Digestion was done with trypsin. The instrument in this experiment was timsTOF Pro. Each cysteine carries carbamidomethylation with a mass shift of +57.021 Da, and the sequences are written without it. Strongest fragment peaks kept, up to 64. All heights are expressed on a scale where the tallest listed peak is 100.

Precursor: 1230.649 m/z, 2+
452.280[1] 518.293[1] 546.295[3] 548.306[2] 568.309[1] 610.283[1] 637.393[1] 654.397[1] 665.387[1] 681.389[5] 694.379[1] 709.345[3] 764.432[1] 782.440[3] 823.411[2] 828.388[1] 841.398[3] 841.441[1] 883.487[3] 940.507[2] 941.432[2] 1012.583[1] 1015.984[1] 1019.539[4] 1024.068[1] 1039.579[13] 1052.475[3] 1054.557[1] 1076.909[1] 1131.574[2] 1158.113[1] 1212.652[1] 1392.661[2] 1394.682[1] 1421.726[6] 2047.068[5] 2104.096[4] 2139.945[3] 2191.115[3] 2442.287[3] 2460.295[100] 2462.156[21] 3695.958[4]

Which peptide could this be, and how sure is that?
{"VVASGPGLTTGVPASFPVEFTIDAK": "almost certain"}

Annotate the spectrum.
{"568.309": "b7+", "681.389": "b8+", "694.379": "y6+", "764.432": "b9-H2O+", "782.440": "b9+", "823.411": "y7+", "883.487": "b10+", "940.507": "b11+", "1019.539": "y9+", "1039.579": "b12+", "1131.574": "y23++", "1421.726": "y13+", "2047.068": "y20+", "2104.096": "y21+", "2191.115": "y22+", "2460.295": "p+"}